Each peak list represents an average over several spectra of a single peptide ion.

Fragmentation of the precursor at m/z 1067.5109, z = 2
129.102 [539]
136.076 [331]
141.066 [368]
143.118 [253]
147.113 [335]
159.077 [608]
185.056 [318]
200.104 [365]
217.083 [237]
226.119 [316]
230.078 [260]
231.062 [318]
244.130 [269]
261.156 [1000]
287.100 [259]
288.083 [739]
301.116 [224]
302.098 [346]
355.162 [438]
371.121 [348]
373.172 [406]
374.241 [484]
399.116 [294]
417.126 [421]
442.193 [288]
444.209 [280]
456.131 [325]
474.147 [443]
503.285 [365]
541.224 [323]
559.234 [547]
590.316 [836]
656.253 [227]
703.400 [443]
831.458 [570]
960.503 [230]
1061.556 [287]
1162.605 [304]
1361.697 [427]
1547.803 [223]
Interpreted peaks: 129.102 is y1-H2O, 147.113 is y1, 159.077 is a2, 200.104 is internal AQ, 217.083 is internal SE, 231.062 is internal N(deam)D, 244.130 is y2-NH3, 261.156 is y2, 288.083 is internal N(deam)DG, 302.098 is b3, 373.172 is internal DGIS, 374.241 is y3, 399.116 is b4-H2O, 417.126 is b4, 444.209 is internal SEIN, 474.147 is b5, 503.285 is y4, 590.316 is y5, 656.253 is b7-H2O, 703.400 is y6, 831.458 is y8, 960.503 is y9, 1061.556 is y10, 1162.605 is y11, 1361.697 is y13, 1547.803 is y15
Match: N(deam)AN(deam)DGISVAQTTEGALSEINK
Conf.: 99%
Close rivals: none close
Modified residues: deamidation on N1 and deamidation on N3 | Bonds covered: 15 of 20 | Stretches of unproven order: N1-N3, S7-V8, A9-Q10, G14-A15

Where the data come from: The analysed material came from Escherichia coli. Dissociation method: HCD.